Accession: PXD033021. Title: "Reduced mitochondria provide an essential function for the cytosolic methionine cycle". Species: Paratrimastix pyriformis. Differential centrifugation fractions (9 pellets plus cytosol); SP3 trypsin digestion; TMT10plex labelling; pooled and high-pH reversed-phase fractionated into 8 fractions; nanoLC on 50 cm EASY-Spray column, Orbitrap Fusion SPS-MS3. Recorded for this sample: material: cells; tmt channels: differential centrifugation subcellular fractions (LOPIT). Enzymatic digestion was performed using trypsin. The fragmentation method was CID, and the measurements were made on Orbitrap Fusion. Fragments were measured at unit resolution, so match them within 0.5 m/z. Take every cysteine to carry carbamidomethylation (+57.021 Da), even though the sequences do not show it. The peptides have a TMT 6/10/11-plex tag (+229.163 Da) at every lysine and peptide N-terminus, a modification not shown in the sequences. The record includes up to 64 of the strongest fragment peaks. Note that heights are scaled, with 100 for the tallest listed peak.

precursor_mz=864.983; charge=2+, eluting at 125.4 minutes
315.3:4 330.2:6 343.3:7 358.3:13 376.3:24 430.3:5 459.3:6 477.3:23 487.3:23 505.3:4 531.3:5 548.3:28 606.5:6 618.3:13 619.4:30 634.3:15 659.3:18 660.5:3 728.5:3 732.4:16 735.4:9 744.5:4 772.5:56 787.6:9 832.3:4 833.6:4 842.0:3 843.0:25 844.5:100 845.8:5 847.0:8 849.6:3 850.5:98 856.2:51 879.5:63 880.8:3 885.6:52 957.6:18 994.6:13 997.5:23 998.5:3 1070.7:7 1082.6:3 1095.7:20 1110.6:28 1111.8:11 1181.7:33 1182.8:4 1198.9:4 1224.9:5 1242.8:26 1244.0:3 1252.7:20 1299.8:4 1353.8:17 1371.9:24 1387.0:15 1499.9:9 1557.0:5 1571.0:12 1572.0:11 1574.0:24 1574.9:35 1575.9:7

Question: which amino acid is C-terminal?
It is lysine (K).

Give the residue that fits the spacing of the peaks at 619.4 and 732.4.
Observed 113.0, residue mass 113.1, matched to leucine or isoleucine (L/I).

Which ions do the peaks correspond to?
376.3,y1 +K
477.3,y2 +T
548.3,y3 +A
619.4,y4 +A
732.4,y5 +L
879.5,y6 +F
994.6,y7 +D
1095.7,y8 +T
1242.8,y9 +F
1371.9,y10 +E
358.3,b1 +Q
487.3,b2 +E
634.3,b3 +F
735.4,b4 +T
850.5,b5 +D
997.5,b6 +F
1110.6,b7 +L
1181.7,b8 +A
1252.7,b9 +A
531.3,y3-17
832.3,b5-18
330.2,a1
606.5,a3
1082.6,a7
1353.8,b10 or y10-18
856.2,precursor-18^2+
998.5,b6 isotope
1111.8,b7 isotope
1182.8,b8 isotope
1244.0,y9 isotope

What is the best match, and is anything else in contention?
* QEFTDFLAATK, 99%

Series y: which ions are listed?
y1, y2, y3, y4, y5, y6, y7, y8, y9 and y10.